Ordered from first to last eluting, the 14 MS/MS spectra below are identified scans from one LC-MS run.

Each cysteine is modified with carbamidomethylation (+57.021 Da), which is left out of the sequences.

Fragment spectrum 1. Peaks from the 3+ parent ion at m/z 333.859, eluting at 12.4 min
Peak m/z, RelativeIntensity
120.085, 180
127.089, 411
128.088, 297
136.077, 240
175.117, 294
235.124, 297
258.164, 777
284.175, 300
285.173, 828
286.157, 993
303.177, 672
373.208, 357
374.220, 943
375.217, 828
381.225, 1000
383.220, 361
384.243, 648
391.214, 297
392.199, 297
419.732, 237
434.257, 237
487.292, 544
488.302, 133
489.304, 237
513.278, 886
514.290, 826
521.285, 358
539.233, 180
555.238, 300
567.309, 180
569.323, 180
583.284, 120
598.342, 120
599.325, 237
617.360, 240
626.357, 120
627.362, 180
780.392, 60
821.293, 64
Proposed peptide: RQVEIAQR
Assignment confidence: firm
Theoretical neutral mass: 998.5621 Da
Neutral mass: 998.555 Da
Residues whose order the peaks leave open: R1-Q2
Fragment assignments:
* 175.117 = y1
* 303.177 = y2
* 374.220 = y3
* 487.292 = y4
* 285.173 = b2
* 384.243 = b3
* 513.278 = b4
* 626.357 = b5
* 286.157 = y2-NH3
* 598.342 = y5-H2O
* 599.325 = y5-NH3
* 488.302 = y4 M+1

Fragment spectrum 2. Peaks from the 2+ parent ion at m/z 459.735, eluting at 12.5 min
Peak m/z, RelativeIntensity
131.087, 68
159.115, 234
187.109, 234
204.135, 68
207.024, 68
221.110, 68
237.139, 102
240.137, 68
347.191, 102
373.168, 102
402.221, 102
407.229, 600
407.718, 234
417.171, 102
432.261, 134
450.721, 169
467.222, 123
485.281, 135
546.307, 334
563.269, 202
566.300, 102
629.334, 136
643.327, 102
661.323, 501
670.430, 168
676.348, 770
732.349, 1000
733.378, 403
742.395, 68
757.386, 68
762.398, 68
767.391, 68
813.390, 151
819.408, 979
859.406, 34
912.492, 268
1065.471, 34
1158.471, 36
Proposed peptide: VSADNTVGR
Assignment confidence: firm
Theoretical neutral mass: 917.4567 Da
Neutral mass: 917.455 Da
Residues whose order the peaks leave open: T6-R9
Fragment assignments:
* 432.261 = y4
* 546.307 = y5
* 661.323 = y6
* 732.349 = y7
* 819.408 = y8
* 187.109 = b2
* 373.168 = b4
* 643.327 = y6-H2O
* 240.137 = b3-H2O
* 159.115 = a2
* 450.721 = p-H2O++

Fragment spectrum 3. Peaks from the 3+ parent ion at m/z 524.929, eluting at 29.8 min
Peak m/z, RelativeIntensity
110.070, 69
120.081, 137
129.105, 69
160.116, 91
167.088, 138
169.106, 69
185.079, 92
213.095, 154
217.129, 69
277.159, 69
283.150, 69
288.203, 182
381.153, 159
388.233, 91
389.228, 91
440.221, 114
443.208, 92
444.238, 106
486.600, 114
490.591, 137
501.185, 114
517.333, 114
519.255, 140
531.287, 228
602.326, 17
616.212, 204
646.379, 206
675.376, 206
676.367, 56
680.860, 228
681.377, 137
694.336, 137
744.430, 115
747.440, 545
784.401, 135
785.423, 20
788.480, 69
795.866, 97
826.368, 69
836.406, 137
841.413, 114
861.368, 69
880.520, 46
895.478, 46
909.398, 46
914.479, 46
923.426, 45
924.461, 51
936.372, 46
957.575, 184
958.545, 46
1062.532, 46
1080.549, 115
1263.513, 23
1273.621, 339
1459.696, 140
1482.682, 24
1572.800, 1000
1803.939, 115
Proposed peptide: DPSSNDPLTETIRK
Assignment confidence: good
Theoretical neutral mass: 1571.7791 Da
Neutral mass: 1571.765 Da
Residues whose order the peaks leave open: S3-N5, P7-L8, T11-K14
Fragment assignments:
* 517.333 = y4
* 646.379 = y5
* 747.440 = y6
* 957.575 = y8
* 680.860 = y12++
* 486.600 = y13+++
* 213.095 = b2
* 501.185 = b5
* 616.212 = b6
* 826.368 = b8
* 129.105 = y1-H2O
* 909.398 = b9-H2O
* 519.255 = p-NH3+++
* 1572.800 = p
* 440.221 = int NDPL

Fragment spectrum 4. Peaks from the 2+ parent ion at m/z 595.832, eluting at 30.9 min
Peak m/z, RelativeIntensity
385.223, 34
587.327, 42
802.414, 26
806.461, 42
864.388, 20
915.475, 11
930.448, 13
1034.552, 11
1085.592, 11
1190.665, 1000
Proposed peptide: RIDQAFALTR
Assignment confidence: good
Theoretical neutral mass: 1189.6568 Da
Neutral mass: 1189.649 Da
Residues whose order the peaks leave open: I2-D3, Q4-A7, T9-R10
Fragment assignments:
* 806.461 = y7
* 1034.552 = y9
* 385.223 = b3
* 802.414 = b7
* 915.475 = b8
* 587.327 = p-NH3++
* 1190.665 = p

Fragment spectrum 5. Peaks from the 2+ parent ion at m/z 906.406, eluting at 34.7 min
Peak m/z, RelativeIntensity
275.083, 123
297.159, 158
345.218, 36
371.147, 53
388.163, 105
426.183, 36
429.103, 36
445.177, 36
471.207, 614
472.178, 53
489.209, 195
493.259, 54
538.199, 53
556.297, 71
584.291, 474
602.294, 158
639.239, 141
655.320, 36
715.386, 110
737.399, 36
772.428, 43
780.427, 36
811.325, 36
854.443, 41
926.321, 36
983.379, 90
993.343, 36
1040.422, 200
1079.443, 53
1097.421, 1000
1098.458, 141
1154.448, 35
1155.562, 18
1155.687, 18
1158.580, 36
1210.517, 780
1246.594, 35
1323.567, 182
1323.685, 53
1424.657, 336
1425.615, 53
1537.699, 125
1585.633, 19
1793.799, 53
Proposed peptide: (ac)-MVGGLCHGADGLYTYR
Assignment confidence: good
Theoretical neutral mass: 1810.8131 Da
Neutral mass: 1810.797 Da
Residues whose order the peaks leave open: M1-G4, L5-D10, Y13-R16
Fragment assignments:
* 602.294 = y4
* 715.386 = y5
* 772.428 = y6
* 1425.615 = y12
* 1040.422 = b10
* 1097.421 = b11
* 1210.517 = b12
* 584.291 = y4-H2O
* 471.207 = y8-NH3++
* 1079.443 = b11-H2O
* 388.163 = int GGLC

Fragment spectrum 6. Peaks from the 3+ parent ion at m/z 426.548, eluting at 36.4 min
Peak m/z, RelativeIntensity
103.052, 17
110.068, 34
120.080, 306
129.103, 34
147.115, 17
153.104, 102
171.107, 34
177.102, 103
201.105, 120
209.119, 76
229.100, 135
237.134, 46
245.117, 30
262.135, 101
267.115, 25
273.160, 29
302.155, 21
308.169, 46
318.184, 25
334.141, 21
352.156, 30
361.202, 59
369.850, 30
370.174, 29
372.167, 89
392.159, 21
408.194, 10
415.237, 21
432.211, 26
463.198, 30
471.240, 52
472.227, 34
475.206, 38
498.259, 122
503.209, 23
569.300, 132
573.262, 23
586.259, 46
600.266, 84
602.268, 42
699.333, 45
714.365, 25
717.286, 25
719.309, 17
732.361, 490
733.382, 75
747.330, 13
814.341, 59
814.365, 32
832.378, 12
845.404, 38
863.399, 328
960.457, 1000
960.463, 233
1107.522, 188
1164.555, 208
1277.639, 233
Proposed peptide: LGFPMYAHVDK
Assignment confidence: firm
Theoretical neutral mass: 1276.6274 Da
Neutral mass: 1276.622 Da
Residues whose order the peaks leave open: none
Fragment assignments:
* 147.115 = y1
* 262.135 = y2
* 361.202 = y3
* 498.259 = y4
* 569.300 = y5
* 732.361 = y6
* 863.399 = y7
* 432.211 = y7++
* 960.463 = y8
* 1107.522 = y9
* 369.850 = y9+++
* 1164.555 = y10
* 171.107 = b2
* 318.184 = b3
* 415.237 = b4
* 129.103 = y1-H2O
* 245.117 = y2-NH3
* 714.365 = y6-H2O
* 845.404 = y7-H2O
* 472.227 = y8-NH3++
* 153.104 = b2-H2O
* 1277.639 = p
* 201.105 = int PM-CO
* 229.100 = int PM
* 237.134 = int HV
* 308.169 = int AHV
* 352.156 = int HVD
* 372.167 = int YAH
* 392.159 = int PMY
* 463.198 = int PMYA
* 503.209 = int MYAH
* 699.333 = int PMYAHV
* 110.068 = imm H
* 120.080 = imm F

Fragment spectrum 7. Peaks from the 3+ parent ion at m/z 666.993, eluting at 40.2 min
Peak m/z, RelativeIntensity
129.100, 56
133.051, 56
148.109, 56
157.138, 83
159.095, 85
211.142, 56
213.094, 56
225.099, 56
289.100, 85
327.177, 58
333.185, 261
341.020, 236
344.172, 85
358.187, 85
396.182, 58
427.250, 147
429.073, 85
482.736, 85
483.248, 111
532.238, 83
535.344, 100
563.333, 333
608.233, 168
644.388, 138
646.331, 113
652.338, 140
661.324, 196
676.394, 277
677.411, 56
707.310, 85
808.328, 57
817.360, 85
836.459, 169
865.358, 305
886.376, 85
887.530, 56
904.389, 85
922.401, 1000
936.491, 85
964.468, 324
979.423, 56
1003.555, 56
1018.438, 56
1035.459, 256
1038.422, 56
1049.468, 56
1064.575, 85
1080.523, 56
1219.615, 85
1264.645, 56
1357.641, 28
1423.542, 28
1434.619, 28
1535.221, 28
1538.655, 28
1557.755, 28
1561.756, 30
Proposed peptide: ALQHIICQLGGTVCDGEK
Assignment confidence: firm
Theoretical neutral mass: 1997.9663 Da
Neutral mass: 1997.957 Da
Residues whose order the peaks leave open: A1-I5, C14-D15, G16-K18
Fragment assignments:
* 333.185 = y3
* 608.233 = y5
* 707.310 = y6
* 808.328 = y7
* 865.358 = y8
* 922.401 = y9
* 1035.459 = y10
* 563.333 = b5
* 676.394 = b6
* 836.459 = b7
* 964.468 = b8
* 129.100 = y1-H2O
* 904.389 = y9-H2O
* 1018.438 = y10-NH3
* 157.138 = a2
* 661.324 = p-NH3+++
* 289.100 = int CQ

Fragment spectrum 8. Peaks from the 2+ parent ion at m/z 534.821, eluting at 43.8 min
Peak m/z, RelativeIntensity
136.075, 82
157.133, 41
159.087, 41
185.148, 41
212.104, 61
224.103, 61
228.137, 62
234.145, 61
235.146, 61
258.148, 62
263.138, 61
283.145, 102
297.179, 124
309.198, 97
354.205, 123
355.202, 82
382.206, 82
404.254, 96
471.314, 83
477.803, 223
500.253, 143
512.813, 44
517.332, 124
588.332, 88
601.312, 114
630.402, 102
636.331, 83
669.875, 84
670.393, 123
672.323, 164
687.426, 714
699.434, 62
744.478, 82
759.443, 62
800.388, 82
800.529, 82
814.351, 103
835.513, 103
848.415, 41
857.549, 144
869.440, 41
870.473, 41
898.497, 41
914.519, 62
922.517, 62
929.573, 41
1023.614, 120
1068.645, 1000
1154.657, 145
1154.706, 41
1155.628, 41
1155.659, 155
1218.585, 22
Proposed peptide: GPNIGLLGISK
Assignment confidence: firm
Theoretical neutral mass: 1067.6339 Da
Neutral mass: 1067.627 Da
Residues whose order the peaks leave open: G1-N3, G8-I9
Fragment assignments:
* 234.145 = y2
* 404.254 = y4
* 517.332 = y5
* 630.402 = y6
* 687.426 = y7
* 800.529 = y8
* 382.206 = b4
* 835.513 = b9
* 922.517 = b10
* 670.393 = y7-NH3
* 1068.645 = p
* 258.148 = int GIS

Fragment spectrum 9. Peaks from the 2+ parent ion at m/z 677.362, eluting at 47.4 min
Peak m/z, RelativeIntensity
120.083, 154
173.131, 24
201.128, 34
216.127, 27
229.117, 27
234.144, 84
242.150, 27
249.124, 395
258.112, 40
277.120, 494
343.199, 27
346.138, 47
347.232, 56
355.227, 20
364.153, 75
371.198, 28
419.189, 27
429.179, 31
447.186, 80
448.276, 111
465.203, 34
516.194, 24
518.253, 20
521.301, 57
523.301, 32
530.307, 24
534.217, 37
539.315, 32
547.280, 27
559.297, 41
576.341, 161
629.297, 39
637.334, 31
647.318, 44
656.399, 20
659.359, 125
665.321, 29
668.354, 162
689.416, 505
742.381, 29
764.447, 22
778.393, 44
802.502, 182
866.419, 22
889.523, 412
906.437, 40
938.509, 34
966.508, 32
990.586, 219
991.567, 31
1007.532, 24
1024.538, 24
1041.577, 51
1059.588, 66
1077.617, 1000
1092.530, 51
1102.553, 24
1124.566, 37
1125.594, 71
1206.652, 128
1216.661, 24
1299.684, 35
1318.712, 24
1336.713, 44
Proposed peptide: FESTSILQTLSK
Assignment confidence: firm
Theoretical neutral mass: 1352.7187 Da
Neutral mass: 1352.709 Da
Residues whose order the peaks leave open: S11-K12
Fragment assignments:
* 234.144 = y2
* 347.232 = y3
* 448.276 = y4
* 576.341 = y5
* 689.416 = y6
* 802.502 = y7
* 889.523 = y8
* 990.586 = y9
* 1077.617 = y10
* 539.315 = y10++
* 1206.652 = y11
* 277.120 = b2
* 364.153 = b3
* 465.203 = b4
* 665.321 = b6
* 778.393 = b7
* 906.437 = b8
* 1007.532 = b9
* 216.127 = y2-H2O
* 559.297 = y5-NH3
* 1059.588 = y10-H2O
* 530.307 = y10-H2O++
* 346.138 = b3-H2O
* 447.186 = b4-H2O
* 534.217 = b5-H2O
* 647.318 = b6-H2O
* 1102.553 = b10-H2O
* 249.124 = a2
* 668.354 = p-H2O++
* 173.131 = int SI-CO
* 201.128 = int SI
* 242.150 = int LQ
* 343.199 = int LQT
* 120.083 = imm F

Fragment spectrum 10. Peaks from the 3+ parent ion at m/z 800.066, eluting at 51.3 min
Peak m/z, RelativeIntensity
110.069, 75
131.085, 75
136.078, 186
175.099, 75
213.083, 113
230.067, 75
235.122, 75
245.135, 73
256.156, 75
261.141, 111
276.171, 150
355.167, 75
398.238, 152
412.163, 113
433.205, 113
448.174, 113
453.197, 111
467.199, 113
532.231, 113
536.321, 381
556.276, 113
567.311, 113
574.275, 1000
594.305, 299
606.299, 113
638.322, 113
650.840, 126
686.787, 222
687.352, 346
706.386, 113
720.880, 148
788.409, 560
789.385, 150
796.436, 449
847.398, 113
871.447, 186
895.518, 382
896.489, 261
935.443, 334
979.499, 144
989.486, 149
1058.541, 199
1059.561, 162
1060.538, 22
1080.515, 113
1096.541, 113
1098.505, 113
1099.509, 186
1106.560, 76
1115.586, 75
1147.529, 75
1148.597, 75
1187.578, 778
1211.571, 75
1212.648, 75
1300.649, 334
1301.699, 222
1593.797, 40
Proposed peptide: VVIHSPYVYEIYM(ox)TLPSENK
Assignment confidence: firm
Theoretical neutral mass: 2397.1926 Da
Neutral mass: 2397.176 Da
Residues whose order the peaks leave open: V1-S5, P6-Y7, P16-E18, N19-K20
Fragment assignments:
* 131.085 = y2++
* 574.275 = y5
* 687.352 = y6
* 788.409 = y7
* 935.443 = y8
* 1098.505 = y9
* 1211.571 = y10
* 606.299 = y10++
* 536.321 = b5
* 796.436 = b7
* 895.518 = b8
* 1058.541 = b9
* 1187.578 = b10
* 594.305 = b10++
* 1300.649 = b11
* 650.840 = b11++
* 556.276 = y5-H2O
* 871.447 = y8-CH4SO
* 1080.515 = y9-H2O
* 847.398 = b14-H2O++
* 1060.538 = b18-H2O++
* 110.069 = imm H
* 136.078 = imm Y
* 1059.561 = b9 M+1

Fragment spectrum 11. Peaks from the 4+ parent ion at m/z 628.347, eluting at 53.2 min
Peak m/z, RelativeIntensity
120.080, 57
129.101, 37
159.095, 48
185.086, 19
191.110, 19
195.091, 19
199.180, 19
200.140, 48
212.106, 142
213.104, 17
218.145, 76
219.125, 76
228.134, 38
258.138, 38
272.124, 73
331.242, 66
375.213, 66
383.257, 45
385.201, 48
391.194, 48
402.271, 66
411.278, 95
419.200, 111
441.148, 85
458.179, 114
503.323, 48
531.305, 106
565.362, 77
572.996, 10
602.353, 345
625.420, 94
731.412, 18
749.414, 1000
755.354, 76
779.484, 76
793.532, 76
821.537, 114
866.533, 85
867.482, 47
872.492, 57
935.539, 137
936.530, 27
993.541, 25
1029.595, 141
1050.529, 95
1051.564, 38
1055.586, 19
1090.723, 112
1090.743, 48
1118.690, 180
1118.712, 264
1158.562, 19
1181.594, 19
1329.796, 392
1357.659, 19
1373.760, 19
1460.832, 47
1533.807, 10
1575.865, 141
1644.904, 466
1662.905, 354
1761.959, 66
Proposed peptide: RILNKPVPSLPNMDSVFAEAIAK
Assignment confidence: firm
Theoretical neutral mass: 2509.3727 Da
Neutral mass: 2509.359 Da
Residues whose order the peaks leave open: R1-K5, P6-V7, P8-S9, P11-N12, A22-K23
Fragment assignments:
* 218.145 = y2
* 331.242 = y3
* 402.271 = y4
* 531.305 = y5
* 602.353 = y6
* 749.414 = y7
* 375.213 = y7++
* 935.539 = y9
* 1050.529 = y10
* 1181.594 = y11
* 625.420 = b5
* 821.537 = b7
* 411.278 = b7++
* 503.323 = b9++
* 1118.712 = b10
* 1329.796 = b12
* 1460.832 = b13
* 1575.865 = b14
* 1662.905 = b15
* 1761.959 = b16
* 129.101 = y1-H2O
* 200.140 = y2-H2O
* 731.412 = y7-H2O
* 1055.586 = y20-H2O++
* 1644.904 = b15-H2O
* 872.492 = b16-H2O++
* 793.532 = a7
* 1090.723 = a10
* 212.106 = int PN
* 228.134 = int LN
* 272.124 = int AEA
* 419.200 = int FAEA
* 120.080 = imm F
* 936.530 = y9 M+1

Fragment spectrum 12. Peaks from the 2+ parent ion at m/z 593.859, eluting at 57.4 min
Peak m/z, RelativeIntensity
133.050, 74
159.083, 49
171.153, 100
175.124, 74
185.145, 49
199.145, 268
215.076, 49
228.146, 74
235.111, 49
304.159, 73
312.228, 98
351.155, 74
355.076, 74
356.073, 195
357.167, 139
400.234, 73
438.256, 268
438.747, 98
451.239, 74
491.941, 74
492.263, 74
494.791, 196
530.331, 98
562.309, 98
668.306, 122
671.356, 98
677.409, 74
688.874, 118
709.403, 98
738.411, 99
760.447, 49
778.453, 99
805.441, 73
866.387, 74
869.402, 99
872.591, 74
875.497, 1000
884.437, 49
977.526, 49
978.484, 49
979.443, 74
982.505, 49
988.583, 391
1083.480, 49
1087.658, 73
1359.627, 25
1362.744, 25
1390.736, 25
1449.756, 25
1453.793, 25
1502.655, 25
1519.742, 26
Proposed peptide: VVLPTFILER
Assignment confidence: firm
Theoretical neutral mass: 1185.7121 Da
Neutral mass: 1185.703 Da
Residues whose order the peaks leave open: none
Fragment assignments:
* 175.124 = y1
* 304.159 = y2
* 530.331 = y4
* 677.409 = y5
* 778.453 = y6
* 875.497 = y7
* 438.256 = y7++
* 988.583 = y8
* 494.791 = y8++
* 1087.658 = y9
* 199.145 = b2
* 312.228 = b3
* 400.234 = y3-NH3
* 760.447 = y6-H2O
* 171.153 = a2

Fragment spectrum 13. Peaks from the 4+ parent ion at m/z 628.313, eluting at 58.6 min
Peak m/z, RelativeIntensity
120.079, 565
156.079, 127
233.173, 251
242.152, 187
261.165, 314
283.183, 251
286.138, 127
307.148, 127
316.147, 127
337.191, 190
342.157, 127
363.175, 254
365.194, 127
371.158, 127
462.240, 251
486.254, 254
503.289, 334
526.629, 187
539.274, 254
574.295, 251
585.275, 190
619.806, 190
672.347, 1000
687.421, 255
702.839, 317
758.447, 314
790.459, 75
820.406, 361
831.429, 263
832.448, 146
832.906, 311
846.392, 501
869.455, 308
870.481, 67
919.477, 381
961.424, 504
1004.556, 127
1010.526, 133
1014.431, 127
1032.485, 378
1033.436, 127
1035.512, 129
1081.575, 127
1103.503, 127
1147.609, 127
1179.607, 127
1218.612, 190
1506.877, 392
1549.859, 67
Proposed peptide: FLPGAHVFPGGVLDAADSSPDWVR
Assignment confidence: good
Theoretical neutral mass: 2509.2390 Da
Neutral mass: 2509.223 Da
Residues whose order the peaks leave open: F1-L2, P3-A5, H6-F8, P9-V12, L13-D14, P20-R24
Fragment assignments:
* 672.347 = y5
* 846.392 = y7
* 961.424 = y8
* 1032.485 = y9
* 1103.503 = y10
* 261.165 = b2
* 486.254 = b5
* 869.455 = b8
* 1179.607 = b12
* 1549.859 = b16
* 832.906 = b17++
* 1014.431 = y9-H2O
* 233.173 = a2
* 363.175 = int PGAH
* 365.194 = int GAHV
* 462.240 = int PGAHV
* 539.274 = int PGGVLD
* 120.079 = imm F

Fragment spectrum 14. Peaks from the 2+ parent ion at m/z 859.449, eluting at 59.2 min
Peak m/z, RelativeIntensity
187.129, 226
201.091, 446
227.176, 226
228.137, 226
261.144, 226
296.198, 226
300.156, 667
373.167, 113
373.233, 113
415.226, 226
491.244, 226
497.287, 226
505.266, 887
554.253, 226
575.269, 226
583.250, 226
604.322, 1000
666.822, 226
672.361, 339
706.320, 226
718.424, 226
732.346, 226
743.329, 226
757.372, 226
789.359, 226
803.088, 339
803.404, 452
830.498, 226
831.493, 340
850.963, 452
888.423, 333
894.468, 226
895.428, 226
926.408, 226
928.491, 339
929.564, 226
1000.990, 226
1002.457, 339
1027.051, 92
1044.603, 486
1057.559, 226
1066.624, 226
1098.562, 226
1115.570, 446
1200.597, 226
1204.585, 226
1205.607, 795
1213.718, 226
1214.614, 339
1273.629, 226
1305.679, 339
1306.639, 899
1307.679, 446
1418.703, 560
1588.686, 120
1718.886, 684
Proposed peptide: AEVITCDVLLVCIGR
Assignment confidence: firm
Theoretical neutral mass: 1716.8903 Da
Neutral mass: 1716.883 Da
Residues whose order the peaks leave open: A1-E2, C12-R15
Fragment assignments:
* 505.266 = y4
* 604.322 = y5
* 830.498 = y7
* 929.564 = y8
* 1044.603 = y9
* 1204.585 = y10
* 1305.679 = y11
* 1418.703 = y12
* 201.091 = b2
* 300.156 = b3
* 789.359 = b7
* 888.423 = b8
* 850.963 = p-NH3++

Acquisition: Digestion enzyme: trypsin.